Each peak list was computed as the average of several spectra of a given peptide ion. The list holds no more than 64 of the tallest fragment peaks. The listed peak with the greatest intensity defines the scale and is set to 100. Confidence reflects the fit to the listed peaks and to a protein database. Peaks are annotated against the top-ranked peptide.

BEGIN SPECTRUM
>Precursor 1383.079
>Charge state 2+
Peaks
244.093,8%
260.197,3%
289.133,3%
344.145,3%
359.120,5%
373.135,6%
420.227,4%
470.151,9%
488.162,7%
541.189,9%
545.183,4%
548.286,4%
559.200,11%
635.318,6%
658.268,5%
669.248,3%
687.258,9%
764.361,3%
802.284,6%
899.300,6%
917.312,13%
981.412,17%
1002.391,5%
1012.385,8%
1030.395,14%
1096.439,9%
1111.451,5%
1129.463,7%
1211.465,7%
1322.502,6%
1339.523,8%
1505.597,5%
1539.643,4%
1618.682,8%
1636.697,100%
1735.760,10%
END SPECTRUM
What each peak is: {"1636.697": "y15", "981.412": "y9", "1030.395": "b10", "917.312": "b9", "559.200": "b6", "1735.760": "y16", "1096.439": "y10", "541.189": "b6-H2O", "687.258": "b7", "470.151": "b5-H2O", "1339.523": "y12", "1618.682": "y15-H2O", "244.093": "b3", "1012.385": "b10-H2O", "1129.463": "b11", "488.162": "b5", "1211.465": "y11", "635.318": "y6", "1322.502": "y12-NH3", "899.300": "b9-H2O", "802.284": "b8", "373.135": "b4", "1002.391": "a10", "359.120": "QDD internal", "1111.451": "b11-H2O", "420.227": "y3", "548.286": "y5", "1539.643": "y14", "344.145": "DDL internal", "289.133": "C[+57.0215]K internal", "669.248": "b7-H2O", "764.361": "y7", "260.197": "y2"}
First choice: DGAEDAQDDLVPSIQDDGC[+57.0215]ESGAC[+57.0215]KI
How sure: 99%
Not ruled out: none found
Elemental formula: C109H173N31O49S2
Theoretical neutral mass: 2764.1440 Da
Cleavages seen: 19 of 25
Source protein: Ribonucleoside-diphosphate reductase 1 subunit alpha (nrdA, P00452)
Position in protein: 736-761
Protein's organism: Escherichia coli
Order not fixed by the main ion series: D1-A3, S13-I14, G18-C19, G22-A23, K25-I26

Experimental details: The analysed material came from Escherichia coli. Fragmentation: HCD.